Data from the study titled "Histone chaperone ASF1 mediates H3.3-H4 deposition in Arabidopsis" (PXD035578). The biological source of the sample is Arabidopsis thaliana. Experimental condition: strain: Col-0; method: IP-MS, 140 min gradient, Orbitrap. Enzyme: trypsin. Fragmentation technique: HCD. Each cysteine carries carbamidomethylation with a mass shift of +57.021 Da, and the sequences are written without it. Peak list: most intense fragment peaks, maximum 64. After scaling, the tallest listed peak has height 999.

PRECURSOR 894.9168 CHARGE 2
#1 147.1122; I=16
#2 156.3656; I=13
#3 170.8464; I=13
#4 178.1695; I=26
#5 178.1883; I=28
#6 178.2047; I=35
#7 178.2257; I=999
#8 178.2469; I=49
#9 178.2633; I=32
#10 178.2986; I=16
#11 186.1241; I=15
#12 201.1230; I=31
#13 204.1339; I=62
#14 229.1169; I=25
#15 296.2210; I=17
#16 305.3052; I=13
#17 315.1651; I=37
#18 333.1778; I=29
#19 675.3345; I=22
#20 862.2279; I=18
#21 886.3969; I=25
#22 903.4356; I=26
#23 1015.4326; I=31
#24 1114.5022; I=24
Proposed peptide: VENGDENKQ[Deamidated]VENVEGK (fair); else VEN[Deamidated]GDENKQVENVEGK (speculative)
Too few site-determining ions to place the modification firmly.
Neutral mass: 1787.819 Da
Fragment ions (best match):
#1 147.1122; I=16 (y1+)
#2 156.3656; I=13 (?)
#3 170.8464; I=13 (?)
#4 178.1695; I=26 (?)
#5 178.1883; I=28 (?)
#6 178.2047; I=35 (?)
#7 178.2257; I=999 (?)
#8 178.2469; I=49 (?)
#9 178.2633; I=32 (?)
#10 178.2986; I=16 (?)
#11 186.1241; I=15 (y2-H2O+)
#12 201.1230; I=31 (a2+)
#13 204.1339; I=62 (y2+)
#14 229.1169; I=25 (b2+)
#15 296.2210; I=17 (?)
#16 305.3052; I=13 (?)
#17 315.1651; I=37 (a3+)
#18 333.1778; I=29 (y3+)
#19 675.3345; I=22 (y6+)
#20 862.2279; I=18 (?)
#21 886.3969; I=25 (b8+)
#22 903.4356; I=26 (y8+)
#23 1015.4326; I=31 (b9+)
#24 1114.5022; I=24 (b10+)